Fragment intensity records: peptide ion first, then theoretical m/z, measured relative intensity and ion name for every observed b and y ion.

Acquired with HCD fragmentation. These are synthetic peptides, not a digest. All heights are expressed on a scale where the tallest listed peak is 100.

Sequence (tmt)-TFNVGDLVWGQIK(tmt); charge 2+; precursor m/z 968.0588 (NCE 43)
331.218: 71 = b1
376.276: 94 = y1
478.286: 40 = b2
489.360: 38 = y2
592.329: 85 = b3
617.418: 13 = y3
674.440: 39 = y4
691.398: 20 = b4
748.419: 9 = b5
860.519: 29 = y5
863.446: 100 = b6
959.588: 8 = y6
976.530: 31 = b7
1072.672: 6 = y7
1075.599: 20 = b8
1187.699: 1 = y8
1244.720: 4 = y9
1261.678: 2 = b9
1318.699: 2 = b10
1446.758: 1 = b11

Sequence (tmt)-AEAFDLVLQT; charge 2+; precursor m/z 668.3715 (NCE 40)
120.066: 3 = y1
248.124: 3 = y2
301.207: 5 = b1
430.250: 10 = b2
501.287: 14 = b3
648.355: 7 = b4
763.382: 100 = b5
876.466: 35 = b6
975.535: 9 = b7

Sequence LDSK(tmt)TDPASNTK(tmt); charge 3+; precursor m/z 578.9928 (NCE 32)
229.118: 16 = b2
316.150: 2 = b3
376.276: 34 = y1
387.732: 2 = b5^2
423.748: 73 = y6^2
445.245: 16 = b6^2
477.323: 36 = y2
481.261: 2 = y7^2
493.771: 4 = b7^2
529.290: 22 = b8^2
572.806: 9 = b9^2
591.366: 46 = y3
629.827: 2 = b10^2
673.408: 7 = b4
678.398: 95 = y4
749.435: 26 = y5
753.930: 7 = y10^2
774.456: 7 = b5
811.443: 5 = y11^2
846.488: 68 = y6
889.483: 100 = b6
961.515: 4 = y7
1057.573: 5 = b8

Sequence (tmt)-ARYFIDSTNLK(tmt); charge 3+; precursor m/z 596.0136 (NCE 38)
229.158: 12 = b2^2
301.207: 5 = b1
310.690: 5 = b3^2
376.276: 81 = y1
384.224: 10 = b4^2
396.245: 3 = y5^2
440.766: 4 = b5^2
457.308: 5 = b2
489.360: 45 = y2
498.279: 100 = b6^2
541.795: 10 = b7^2
592.319: 10 = b8^2
603.403: 24 = y3
649.341: 18 = b9^2
704.450: 13 = y4
705.883: 3 = b10^2
767.440: 9 = b4
791.482: 49 = y5
906.509: 14 = y6
995.551: 12 = b6